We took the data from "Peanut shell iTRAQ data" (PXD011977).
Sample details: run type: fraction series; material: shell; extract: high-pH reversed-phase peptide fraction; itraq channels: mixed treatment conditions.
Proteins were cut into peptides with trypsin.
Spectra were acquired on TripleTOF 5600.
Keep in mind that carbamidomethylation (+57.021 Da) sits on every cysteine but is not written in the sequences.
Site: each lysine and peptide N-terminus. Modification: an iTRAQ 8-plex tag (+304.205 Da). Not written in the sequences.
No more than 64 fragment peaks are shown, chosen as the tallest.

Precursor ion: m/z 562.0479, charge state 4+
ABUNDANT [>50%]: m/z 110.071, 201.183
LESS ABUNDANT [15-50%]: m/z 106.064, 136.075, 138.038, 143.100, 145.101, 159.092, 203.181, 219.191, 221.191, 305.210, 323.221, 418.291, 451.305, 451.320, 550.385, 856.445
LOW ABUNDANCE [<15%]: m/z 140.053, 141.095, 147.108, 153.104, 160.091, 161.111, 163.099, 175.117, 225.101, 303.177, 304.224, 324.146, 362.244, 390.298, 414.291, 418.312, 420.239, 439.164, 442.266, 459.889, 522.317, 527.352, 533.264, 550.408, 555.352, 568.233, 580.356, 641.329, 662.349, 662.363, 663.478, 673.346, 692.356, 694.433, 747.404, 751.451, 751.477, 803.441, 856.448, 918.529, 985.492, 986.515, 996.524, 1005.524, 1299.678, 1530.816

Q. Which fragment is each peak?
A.
ion	m/z
y1 +K	451.320
y2 +V	550.385
y4 +GS	694.433
y5 +G	751.451
b1 +L	418.291
b2 +H	555.352
b5 +EGD	856.448
b6 +E	985.492
a1	390.298
a2	527.352
imm H	110.071
imm W	159.092
intact tag	305.210

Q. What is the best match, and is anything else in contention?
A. {"LHEGDEWHSVGGSVK": "99%"}

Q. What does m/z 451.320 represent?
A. m/z 451.320 is assigned as y1, that is, the last residue (K), charge 1+.